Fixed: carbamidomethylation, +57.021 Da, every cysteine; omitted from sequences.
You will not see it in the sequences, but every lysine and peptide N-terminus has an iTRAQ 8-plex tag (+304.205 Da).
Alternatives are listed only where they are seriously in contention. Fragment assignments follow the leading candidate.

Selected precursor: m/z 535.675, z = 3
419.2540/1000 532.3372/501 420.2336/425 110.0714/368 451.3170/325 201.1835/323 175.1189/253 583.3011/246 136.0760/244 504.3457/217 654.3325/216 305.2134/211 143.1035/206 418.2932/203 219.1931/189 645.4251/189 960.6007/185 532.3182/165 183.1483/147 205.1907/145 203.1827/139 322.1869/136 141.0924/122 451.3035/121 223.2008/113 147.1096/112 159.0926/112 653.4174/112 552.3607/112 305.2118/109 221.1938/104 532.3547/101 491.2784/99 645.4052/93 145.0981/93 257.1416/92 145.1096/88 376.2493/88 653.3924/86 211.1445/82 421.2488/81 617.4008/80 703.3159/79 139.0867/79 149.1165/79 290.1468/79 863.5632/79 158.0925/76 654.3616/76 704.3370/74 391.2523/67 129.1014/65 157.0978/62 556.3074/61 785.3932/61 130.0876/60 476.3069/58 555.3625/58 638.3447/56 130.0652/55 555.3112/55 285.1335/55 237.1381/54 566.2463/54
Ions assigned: y1 +K at 451.32, y2 +T at 552.36, y3 +T at 653.42, y5 +PL at 863.56, y6 +P at 960.60, b1 +N at 419.25, b2 +I at 532.34, b3 +I at 645.43, a2 at 504.35, whole tag at 305.21
Sequences that fit:
- NIIPPLTTK - secure
Calculated mass: 1604.0123 Da
Protein match: ATP-dependent (S)-NAD(P)H-hydrate dehydratase (CARKD, A0ABI7WH67)
Residues: 81-89
Species: Felis catus
Order taken from the database: P5-L6

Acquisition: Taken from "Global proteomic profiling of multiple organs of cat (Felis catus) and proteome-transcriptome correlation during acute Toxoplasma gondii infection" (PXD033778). Taxonomy: Felis catus. Sample details: time: 7 days post-infection. Digestion: trypsin. The peptides were measured on TripleTOF 5600.